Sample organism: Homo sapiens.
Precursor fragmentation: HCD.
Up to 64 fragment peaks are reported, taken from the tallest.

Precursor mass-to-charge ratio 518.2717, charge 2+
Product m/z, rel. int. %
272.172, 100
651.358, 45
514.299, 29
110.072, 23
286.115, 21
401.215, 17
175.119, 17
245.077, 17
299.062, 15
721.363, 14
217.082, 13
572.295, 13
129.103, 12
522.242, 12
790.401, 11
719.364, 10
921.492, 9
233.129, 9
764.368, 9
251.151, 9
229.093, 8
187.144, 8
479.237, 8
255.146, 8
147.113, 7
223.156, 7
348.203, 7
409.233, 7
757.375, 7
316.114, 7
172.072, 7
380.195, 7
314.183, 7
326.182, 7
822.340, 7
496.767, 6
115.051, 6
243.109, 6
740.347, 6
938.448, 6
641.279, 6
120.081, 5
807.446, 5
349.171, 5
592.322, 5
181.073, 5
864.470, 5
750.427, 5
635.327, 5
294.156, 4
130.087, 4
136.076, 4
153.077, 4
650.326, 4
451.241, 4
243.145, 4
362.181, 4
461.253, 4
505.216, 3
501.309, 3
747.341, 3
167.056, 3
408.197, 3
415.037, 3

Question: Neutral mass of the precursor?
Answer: Subtract 1.00728 from the m/z and multiply the result by 2: 1034.529 Da.

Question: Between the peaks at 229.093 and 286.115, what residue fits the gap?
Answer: Measured gap 57.022 versus residue mass 57.021: a match to glycine (G).

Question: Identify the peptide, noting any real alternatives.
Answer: [Carbamyl]-AGGGVHIEPR [confident, 99%]

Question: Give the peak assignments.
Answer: 110.072 -> immonium H | 115.051 -> b1 | 172.072 -> b2 | 175.119 -> y1 | 223.156 -> int. HI-28 | 229.093 -> b3 | 251.151 -> int. HI | 255.146 -> y2-17 | 272.172 -> y2 | 286.115 -> b4 | 294.156 -> int. GVH | 326.182 -> y5^2+ | 362.181 -> int. HIE-18 | 380.195 -> int. HIE | 401.215 -> y3 | 461.253 -> y9^2+ | 514.299 -> y4 | 522.242 -> b6 | 635.327 -> b7 | 651.358 -> y5 | 750.427 -> y6 | 764.368 -> b8 | 807.446 -> y7 | 864.470 -> y8 | 921.492 -> y9

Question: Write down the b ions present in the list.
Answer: b1, b2, b3, b4, b6, b7 and b8.